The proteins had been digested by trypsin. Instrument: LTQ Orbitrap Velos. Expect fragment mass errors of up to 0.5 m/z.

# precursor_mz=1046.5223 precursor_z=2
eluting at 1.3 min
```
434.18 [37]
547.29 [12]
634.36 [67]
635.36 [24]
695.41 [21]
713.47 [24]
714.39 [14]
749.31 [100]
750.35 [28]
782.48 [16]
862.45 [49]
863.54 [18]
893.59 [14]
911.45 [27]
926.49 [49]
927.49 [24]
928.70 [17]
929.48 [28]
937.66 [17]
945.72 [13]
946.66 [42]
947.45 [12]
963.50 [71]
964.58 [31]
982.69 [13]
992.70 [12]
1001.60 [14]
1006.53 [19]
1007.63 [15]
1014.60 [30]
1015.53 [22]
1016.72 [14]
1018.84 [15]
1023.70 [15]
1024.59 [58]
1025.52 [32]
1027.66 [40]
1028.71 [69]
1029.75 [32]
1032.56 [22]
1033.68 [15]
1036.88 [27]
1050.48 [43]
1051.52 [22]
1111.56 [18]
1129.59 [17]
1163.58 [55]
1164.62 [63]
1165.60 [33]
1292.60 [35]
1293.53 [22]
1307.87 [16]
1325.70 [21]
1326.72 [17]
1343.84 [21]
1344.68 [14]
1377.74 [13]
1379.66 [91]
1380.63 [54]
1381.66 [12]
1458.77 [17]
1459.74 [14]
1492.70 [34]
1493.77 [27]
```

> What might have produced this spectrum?
AELGTQLSELSTLDSLGSDR
Assignment confidence: confident, 99%

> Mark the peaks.
749.31 [y7], 1379.66 [y13], 963.50 [y9], 634.36 [y6], 1163.58 [y11], 1380.63 [y13 iso1], 862.45 [y8], 1050.48 [y10], 946.66 [y18++], 434.18 [y4], 1292.60 [y12], 1492.70 [y14], 964.58 [y9 iso1], 750.35 [y7 iso1], 929.48 [b9], 911.45 [b9-H2O], 1493.77 [y14 iso1], 713.47 [b7], 635.36 [y6 iso1], 1293.53 [y12 iso1], 1051.52 [y10 iso1], 1325.70 [b13-H2O], 695.41 [b7-H2O], 1343.84 [b13], 1111.56 [b11-H2O], 863.54 [y8 iso1], 1129.59 [b11], 1458.77 [b14], 782.48 [b8-H2O], 714.39 [b7 iso1], 1344.68 [b13 iso1], 1459.74 [b14 iso1], 547.29 [y5]

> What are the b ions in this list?
b7, b9, b11, b13 and b14.

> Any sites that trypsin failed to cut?
No missed sites.

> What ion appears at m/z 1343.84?
Peak m/z 1343.84 -> b13: the first 13 residues (AELGTQLSELSTL), charge 1+.

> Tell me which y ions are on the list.
y4, y5, y6, y7, y8, y9, y10, y11, y12, y13, y14 and y18.